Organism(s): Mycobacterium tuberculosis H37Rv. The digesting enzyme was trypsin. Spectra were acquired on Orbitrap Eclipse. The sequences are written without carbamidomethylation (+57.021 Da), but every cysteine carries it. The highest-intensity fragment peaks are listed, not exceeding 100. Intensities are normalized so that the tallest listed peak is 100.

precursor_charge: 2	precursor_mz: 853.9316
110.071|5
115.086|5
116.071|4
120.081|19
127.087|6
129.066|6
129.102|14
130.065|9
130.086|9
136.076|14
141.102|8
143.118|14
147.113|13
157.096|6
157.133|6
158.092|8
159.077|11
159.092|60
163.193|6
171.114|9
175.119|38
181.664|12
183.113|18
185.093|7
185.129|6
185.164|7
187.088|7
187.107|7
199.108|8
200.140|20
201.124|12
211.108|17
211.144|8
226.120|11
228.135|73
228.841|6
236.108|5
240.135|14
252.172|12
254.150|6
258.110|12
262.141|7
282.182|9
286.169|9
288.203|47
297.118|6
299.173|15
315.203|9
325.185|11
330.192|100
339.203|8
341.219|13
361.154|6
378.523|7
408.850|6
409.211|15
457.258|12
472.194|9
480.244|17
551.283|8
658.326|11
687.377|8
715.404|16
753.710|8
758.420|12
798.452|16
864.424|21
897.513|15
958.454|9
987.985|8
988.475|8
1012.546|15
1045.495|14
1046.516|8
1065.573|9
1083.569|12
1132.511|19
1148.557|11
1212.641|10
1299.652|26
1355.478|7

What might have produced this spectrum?
LNIAACSLGGAQAAFDK, confident

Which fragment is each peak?
- imm F, 120.081
- y1-H2O+, 129.102
- y1-NH3+, 130.086
- y1+, 147.113
- a2+, 200.140
- b2-NH3+, 211.108
- b2+, 228.135
- y2+, 262.141
- internal NIA, 299.173
- b3+, 341.219
- internal CSL, 361.154
- y3+, 409.211
- y4+, 480.244
- y5+, 551.283
- y9+, 864.424

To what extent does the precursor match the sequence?
Compared with the calculated m/z (853.9302), the error amounts to +1.7 ppm.

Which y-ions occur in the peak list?
y1, y2, y3, y4, y5 and y9.